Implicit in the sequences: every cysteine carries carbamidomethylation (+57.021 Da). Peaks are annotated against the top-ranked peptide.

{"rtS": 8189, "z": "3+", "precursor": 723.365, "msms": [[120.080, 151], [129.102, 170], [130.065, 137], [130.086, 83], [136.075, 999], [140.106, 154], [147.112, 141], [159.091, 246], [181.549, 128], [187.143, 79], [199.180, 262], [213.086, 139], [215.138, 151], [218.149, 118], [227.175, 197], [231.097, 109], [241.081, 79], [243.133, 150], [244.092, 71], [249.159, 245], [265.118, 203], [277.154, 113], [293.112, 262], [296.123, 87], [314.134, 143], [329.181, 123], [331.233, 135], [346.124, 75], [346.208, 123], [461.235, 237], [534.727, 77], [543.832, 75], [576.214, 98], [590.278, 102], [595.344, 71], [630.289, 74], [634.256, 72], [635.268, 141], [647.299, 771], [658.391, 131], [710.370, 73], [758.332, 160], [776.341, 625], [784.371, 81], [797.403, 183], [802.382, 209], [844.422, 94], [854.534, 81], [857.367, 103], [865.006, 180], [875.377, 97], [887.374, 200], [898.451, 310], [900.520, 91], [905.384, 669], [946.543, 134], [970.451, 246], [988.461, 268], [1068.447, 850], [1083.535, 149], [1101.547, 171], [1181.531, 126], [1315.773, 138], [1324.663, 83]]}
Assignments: 147.112 -> y1 | 331.233 -> y2 | 595.344 -> y4 | 710.370 -> y5 | 797.403 -> y6 | 898.451 -> y7 | 1324.663 -> y11 | 243.133 -> b2 | 630.289 -> b5 | 844.422 -> b7 | 129.102 -> y1-18 | 130.086 -> y1-17 | 215.138 -> a2 | 296.123 -> internal TPD-18 | 314.134 -> internal TPD | 329.181 -> internal NLT | 136.075 -> imm. Y
Possible identities:
1) LEICNLTPDTLTSDTYK(prop)K	0.75
2) something unlisted	0.25
Precursor neutral mass: 2167.073 Da

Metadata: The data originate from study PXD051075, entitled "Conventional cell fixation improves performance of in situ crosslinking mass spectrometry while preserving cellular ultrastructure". Species in the dataset: Escherichia coli and Homo sapiens. Sample conditions: strain: A549; material: cells; treatment: no fixation; dose: 1 mM labeling reagent; time: 30 min labeling; medium: Ham's F-12K with 10% FBS. Proteins were cut into peptides with trypsin. Instrument: Orbitrap Eclipse; fragmentation: HCD.